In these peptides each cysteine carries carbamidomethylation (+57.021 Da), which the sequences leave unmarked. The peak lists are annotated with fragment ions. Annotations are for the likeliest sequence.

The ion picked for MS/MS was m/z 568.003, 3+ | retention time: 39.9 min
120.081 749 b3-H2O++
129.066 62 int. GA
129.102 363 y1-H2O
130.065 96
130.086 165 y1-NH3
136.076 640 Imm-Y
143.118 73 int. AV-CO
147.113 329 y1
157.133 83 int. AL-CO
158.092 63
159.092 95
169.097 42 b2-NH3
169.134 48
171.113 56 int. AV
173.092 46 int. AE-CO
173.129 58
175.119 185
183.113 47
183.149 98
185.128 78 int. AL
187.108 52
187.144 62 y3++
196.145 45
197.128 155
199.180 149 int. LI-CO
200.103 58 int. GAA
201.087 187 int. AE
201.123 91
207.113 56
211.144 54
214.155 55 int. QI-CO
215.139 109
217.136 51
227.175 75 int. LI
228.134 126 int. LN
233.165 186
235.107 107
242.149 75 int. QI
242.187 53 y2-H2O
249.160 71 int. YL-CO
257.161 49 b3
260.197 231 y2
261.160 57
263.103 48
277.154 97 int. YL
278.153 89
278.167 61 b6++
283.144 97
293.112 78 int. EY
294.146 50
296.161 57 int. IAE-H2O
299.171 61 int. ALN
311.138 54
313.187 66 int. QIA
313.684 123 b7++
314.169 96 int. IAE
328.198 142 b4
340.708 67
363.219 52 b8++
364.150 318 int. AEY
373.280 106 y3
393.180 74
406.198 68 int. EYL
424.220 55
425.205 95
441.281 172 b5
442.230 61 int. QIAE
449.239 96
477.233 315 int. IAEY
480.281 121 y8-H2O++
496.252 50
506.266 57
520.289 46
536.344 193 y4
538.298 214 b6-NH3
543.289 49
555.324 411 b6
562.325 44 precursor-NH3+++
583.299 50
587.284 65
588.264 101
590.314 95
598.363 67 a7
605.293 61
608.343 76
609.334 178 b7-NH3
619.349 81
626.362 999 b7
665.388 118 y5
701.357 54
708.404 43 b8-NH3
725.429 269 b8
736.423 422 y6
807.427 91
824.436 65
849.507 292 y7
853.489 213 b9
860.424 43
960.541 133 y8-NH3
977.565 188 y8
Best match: KGAALNAVQIAEYLIK, probability 99%
PTMs: none | Molecular formula: C78H132N20O22 | Calculated monoisotopic mass: 1700.9825 Da | Bonds covered: 13 of 15 | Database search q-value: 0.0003 | Observed mass: 1700.987 Da | Order taken from the database: K1-A3

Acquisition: Cleaved with trypsin. Fragment spectra were generated by HCD and measured on Q Exactive.